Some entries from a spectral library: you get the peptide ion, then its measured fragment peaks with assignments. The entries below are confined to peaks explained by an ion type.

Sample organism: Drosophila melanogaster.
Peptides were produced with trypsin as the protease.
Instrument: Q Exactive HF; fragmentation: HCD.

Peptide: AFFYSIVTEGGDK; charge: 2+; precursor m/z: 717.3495
102.055 (40) <immonium E>
120.081 (999) <immonium F>
129.103 (66) <y1-H2O>
136.076 (187) <immonium Y>
147.113 (41) <y1>
191.118 (563) <a2>
201.123 (52) <int. SI>
219.113 (465) <b2>
251.103 (34) <int. YS>
267.149 (49) <int. FF-CO>
283.145 (224) <int. FY-CO>
295.144 (39) <int. FF>
311.139 (63) <int. FY>
319.161 (61) <y3>
366.182 (155) <b3>
376.183 (257) <y4>
380.162 (70) <int. FYS-H2O>
398.172 (54) <int. FYS>
487.213 (37) <y5-H2O>
505.225 (133) <y5>
606.274 (387) <y6>
705.343 (354) <y7>
818.427 (177) <y8>
887.448 (36) <y9-H2O>
905.459 (512) <y9>
1050.515 (43) <y10-H2O>
1068.523 (341) <y10>
1215.589 (159) <y11>
Match probability: 99%

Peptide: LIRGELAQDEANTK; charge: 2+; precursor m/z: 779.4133
129.103 (583) <y1-H2O>
130.086 (316) <y1-NH3>
147.113 (656) <y1>
199.181 (180) <a2>
230.150 (203) <y2-H2O>
248.161 (613) <y2>
345.177 (211) <y3-NH3>
362.203 (391) <y3>
433.242 (324) <y4>
498.776 (190) <b9 2+>
562.282 (451) <y5>
569.341 (170) <b5>
682.422 (207) <b6>
753.466 (324) <b7>
770.412 (504) <precursor-H2O 2+>
770.905 (669) <precursor-NH3 2+>
881.519 (359) <b8>
996.550 (999) <b9>
1125.585 (701) <b10>
1168.625 (186) <a11>
1175.558 (170) <y11>
1196.632 (533) <b11>
1310.668 (546) <b12>
Match probability: 99%

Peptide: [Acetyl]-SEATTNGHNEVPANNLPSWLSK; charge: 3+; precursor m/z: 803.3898
169.097 (79) <int. PA>
234.146 (113) <y2>
241.082 (247) <b2-H2O>
244.093 (60) <int. NE>
259.093 (63) <b2>
283.140 (185) <int. PAN>
330.131 (71) <b3>
347.230 (84) <y3>
371.175 (70) <int. PSW>
397.183 (229) <int. PANN>
484.256 (69) <int. LPSW>
510.266 (218) <int. PANNL>
613.830 (174) <y11 2+>
717.393 (999) <y6>
830.475 (184) <y7>
944.513 (66) <y8>
954.394 (70) <b9>
1058.561 (164) <y9>
1066.426 (71) <b10-NH3>
1083.438 (637) <b10>
1164.488 (56) <b11-H2O>
1182.510 (694) <b11>
1226.661 (437) <y11>
Match probability: 99%

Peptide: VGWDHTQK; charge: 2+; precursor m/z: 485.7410
72.082 (999) <immonium V>
84.081 (277) <immonium K-NH3>
110.071 (153) <immonium H>
129.102 (291) <a2>
130.087 (118) <y1-NH3>
147.113 (199) <y1>
157.097 (217) <b2>
159.092 (241) <immonium W>
244.108 (41) <int. GW>
258.145 (41) <y2-NH3>
376.220 (43) <y3>
399.185 (84) <y6-NH3 2+>
407.696 (94) <y6 2+>
436.207 (261) <y7 2+>
495.269 (48) <y4-H2O>
513.280 (112) <y4>
628.301 (148) <y5>
814.384 (47) <y6>
871.409 (176) <y7>
Match probability: 99%

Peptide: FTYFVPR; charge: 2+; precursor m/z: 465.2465
70.066 (86) <immonium P>
72.081 (354) <immonium V>
74.061 (42) <immonium T>
120.081 (999) <immonium F>
136.076 (448) <immonium Y>
175.119 (111) <y1>
221.128 (393) <a2>
231.112 (101) <b2-H2O>
249.123 (142) <b2>
255.145 (227) <y2-NH3>
272.171 (217) <y2>
283.143 (89) <int. YF-CO>
311.138 (74) <int. YF>
371.239 (180) <y3>
394.177 (19) <b3-H2O>
518.309 (441) <y4>
681.372 (479) <y5>
782.420 (103) <y6>
Match probability: 99%